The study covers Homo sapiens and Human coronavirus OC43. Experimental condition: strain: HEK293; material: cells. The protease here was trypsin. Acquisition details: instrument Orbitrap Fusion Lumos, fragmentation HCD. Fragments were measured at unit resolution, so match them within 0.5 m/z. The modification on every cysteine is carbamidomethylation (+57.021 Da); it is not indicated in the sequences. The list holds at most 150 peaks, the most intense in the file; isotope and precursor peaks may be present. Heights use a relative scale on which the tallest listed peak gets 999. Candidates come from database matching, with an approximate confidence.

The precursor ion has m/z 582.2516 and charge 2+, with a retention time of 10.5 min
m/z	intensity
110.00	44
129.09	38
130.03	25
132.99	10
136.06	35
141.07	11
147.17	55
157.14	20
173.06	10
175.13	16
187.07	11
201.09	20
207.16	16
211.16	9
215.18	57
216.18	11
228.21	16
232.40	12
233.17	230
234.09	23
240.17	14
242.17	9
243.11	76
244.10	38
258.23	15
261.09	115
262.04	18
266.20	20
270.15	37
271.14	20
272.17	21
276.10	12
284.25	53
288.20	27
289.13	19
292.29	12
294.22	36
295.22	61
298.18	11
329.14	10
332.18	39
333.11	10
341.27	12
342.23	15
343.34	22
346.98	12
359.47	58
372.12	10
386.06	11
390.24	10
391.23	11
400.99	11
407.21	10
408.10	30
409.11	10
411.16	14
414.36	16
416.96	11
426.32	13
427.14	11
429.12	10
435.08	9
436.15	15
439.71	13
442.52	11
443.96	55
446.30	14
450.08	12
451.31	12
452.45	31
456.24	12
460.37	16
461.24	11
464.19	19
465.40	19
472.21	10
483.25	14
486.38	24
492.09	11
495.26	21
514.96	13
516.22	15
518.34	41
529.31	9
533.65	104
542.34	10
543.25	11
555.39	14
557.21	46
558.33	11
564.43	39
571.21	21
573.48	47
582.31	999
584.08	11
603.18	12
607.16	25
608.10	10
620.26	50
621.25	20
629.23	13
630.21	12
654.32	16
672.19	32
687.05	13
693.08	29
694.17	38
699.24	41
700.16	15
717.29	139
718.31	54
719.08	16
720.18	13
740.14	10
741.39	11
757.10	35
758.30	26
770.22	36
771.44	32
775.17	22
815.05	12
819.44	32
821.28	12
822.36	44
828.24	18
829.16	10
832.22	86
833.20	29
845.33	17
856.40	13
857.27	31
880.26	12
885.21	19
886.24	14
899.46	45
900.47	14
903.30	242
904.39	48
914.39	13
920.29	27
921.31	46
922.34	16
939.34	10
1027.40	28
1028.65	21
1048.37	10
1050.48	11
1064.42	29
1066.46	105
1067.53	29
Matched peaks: y1+ +K = 147.17, y2+ +H = 284.25, y3+ +C = 443.96, y4+ +I = 557.21, y5+ +D = 672.19, y6+ +C = 832.22, y7+ +A = 903.30, y8+ +Y = 1066.46, y8++ = 533.65, b2+ +PY = 261.09, b3+ +A = 332.18, b4+ +C = 492.09, b5+ +D = 607.16, b7+ +IC = 880.26, y1-H2O+ = 129.09, y2-H2O+ = 266.20, y5-H2O+ = 654.32, y8-H2O+ = 1048.37, b2-H2O+ = 243.11, a2+ = 233.17, precursor-H2O++ = 573.48, imm(H) = 110.00, imm(Y) = 136.06, y4+ 13C = 558.33, b5+ 13C = 608.10, y6+ 13C = 833.20, y7+ 13C = 904.39, y8+ 13C = 1067.53
ID: PYACDICHK
How sure: 99%
Modifications: only the fixed ones | Theoretical neutral mass: 1162.4900 Da | Precursor error: -1.1 ppm | Explained intensity: 32% | Bonds covered: 8 of 8 | Protein's organism: Homo sapiens | Residues the ladder does not order: none